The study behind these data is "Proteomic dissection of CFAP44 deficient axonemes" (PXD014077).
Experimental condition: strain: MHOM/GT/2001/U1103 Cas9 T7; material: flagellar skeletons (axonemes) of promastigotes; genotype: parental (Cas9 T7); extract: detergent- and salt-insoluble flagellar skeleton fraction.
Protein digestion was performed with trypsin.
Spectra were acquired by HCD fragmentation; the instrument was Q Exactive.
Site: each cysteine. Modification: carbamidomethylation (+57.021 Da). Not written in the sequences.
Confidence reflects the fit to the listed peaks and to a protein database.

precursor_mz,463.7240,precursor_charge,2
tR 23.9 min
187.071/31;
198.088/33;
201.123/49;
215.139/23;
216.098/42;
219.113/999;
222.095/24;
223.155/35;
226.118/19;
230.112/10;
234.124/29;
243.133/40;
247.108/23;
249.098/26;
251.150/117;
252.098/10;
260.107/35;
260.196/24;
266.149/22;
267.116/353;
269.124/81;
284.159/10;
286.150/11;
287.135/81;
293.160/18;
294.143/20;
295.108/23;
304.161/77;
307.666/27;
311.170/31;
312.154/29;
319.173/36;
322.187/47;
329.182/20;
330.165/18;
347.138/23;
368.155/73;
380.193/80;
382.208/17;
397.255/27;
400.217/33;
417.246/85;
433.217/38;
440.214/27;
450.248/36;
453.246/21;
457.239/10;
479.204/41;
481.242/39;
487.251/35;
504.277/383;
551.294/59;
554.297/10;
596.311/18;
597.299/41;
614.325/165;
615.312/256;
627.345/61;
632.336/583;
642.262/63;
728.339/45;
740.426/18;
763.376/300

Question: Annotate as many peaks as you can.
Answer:
632.336	y5
504.277	y4
267.116	a2
763.376	y6
615.312	y5-17
614.325	y5-18
417.246	y3
287.135	y2-17
304.161	y2
201.123	SL internal
216.098	QS internal
243.133	LE internal
487.251	y4-17
260.107	MQ internal
198.088	QS-18 internal
400.217	y3-17
311.170	QSL-18 internal
312.154	SLE-18 internal
307.666	y5-18^2
347.138	MQS internal
295.108	b2
215.139	LE-28 internal
329.182	QSL internal
330.165	SLE internal
286.150	y2-18

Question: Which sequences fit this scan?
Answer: YMQSLER (confident, 99%)

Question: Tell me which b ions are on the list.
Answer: b2.

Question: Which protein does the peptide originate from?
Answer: EF-hand domain-containing protein (LMXM_08_29_1170, E9ALV6), residues 318 to 324.

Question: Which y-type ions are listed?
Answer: y2, y3, y4, y5 and y6.